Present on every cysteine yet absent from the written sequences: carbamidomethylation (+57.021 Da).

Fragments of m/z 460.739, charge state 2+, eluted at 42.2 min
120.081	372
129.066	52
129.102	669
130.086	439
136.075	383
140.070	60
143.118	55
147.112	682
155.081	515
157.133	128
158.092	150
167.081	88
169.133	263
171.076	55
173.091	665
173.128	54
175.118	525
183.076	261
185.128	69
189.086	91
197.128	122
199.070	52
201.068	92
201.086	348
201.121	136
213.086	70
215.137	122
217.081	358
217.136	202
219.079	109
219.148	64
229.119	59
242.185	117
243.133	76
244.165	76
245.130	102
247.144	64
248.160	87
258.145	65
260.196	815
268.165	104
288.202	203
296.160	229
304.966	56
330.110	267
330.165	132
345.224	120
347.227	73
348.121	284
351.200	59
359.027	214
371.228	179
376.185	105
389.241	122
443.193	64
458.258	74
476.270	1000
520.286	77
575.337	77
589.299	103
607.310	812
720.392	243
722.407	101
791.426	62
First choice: EALMSELK, 99%
PTMs: none; Molecular formula: C39H69N9O14S; Explained intensity: 66%; Residues whose order the peaks leave open: none
Peak labels:
- 129.102: y1-H2O
- 130.086: y1-NH3
- 147.112: y1
- 157.133: AL-CO internal
- 173.091: a2
- 183.076: b2-H2O
- 185.128: AL internal
- 189.086: SE-CO internal
- 199.070: SE-H2O internal
- 201.068: MS-H2O internal
- 201.086: b2
- 215.137: EL-CO internal
- 217.081: SE internal
- 217.136: LM-CO internal
- 219.079: MS internal
- 242.185: y2-H2O
- 243.133: EL internal
- 245.130: LM internal
- 260.196: y2
- 296.160: b3-H2O
- 330.110: MSE-H2O internal
- 330.165: SEL internal
- 348.121: MSE internal
- 371.228: y3-H2O
- 389.241: y3
- 458.258: y4-H2O
- 476.270: y4
- 589.299: y5-H2O
- 607.310: y5
- 720.392: y6
- 791.426: y7

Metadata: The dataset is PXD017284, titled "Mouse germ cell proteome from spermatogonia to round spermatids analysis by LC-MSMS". Species sampled: Mus musculus. Conditions of this sample: material: male germ cells; fraction: fraction 1. Cleavage enzyme: trypsin. Instrument = Q Exactive HF; fragmentation = HCD.